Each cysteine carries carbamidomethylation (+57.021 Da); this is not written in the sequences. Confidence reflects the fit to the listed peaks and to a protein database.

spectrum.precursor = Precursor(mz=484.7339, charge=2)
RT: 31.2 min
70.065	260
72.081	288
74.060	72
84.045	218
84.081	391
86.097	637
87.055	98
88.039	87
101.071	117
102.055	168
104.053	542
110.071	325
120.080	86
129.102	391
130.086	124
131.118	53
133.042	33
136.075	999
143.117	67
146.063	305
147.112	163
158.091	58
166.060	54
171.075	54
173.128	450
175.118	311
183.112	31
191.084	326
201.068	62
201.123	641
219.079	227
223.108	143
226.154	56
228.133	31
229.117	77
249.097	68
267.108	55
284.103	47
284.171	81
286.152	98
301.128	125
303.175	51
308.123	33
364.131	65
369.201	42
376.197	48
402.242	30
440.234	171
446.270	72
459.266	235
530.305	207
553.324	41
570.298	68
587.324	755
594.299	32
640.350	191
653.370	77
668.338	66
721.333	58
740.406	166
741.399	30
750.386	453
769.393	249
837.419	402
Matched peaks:
V immonium: 72.081
Q-NH3 immonium: 84.045
Q immonium: 101.071
M immonium: 104.053
Y immonium: 136.075
y1-NH3: 158.091
y1: 175.118
a2: 191.084
b2-H2O: 201.068
b2: 219.079
int. VQ: 228.133
y2-NH3: 286.152
y2: 303.175
int. SYG: 308.123
b3-H2O: 364.131
y3: 402.242
y4: 459.266
y5: 530.305
y6-NH3: 570.298
y6: 587.324
y7: 750.386
y8: 837.419
Putative peptide: MSYGAGVQR
Match probability: 99%
Modifications: none | Formula: C40H65N13O13S | Calculated mass: 967.4546 Da | Error: -1.3 ppm | Backbone bonds with an ion: 8 of 8 | Measured neutral mass: 967.453 Da

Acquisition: Sample organism: Mytilus edulis. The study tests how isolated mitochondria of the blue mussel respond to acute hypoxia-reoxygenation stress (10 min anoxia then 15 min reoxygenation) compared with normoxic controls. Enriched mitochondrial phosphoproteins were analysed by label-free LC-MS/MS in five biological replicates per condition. Sample conditions: material: digestive gland mitochondria; extract: phosphoprotein enrichment; treatment: hypoxia-reoxygenation (10 min anoxia, 15 min reoxygenation). Proteolysis: trypsin. MS used: Q Exactive.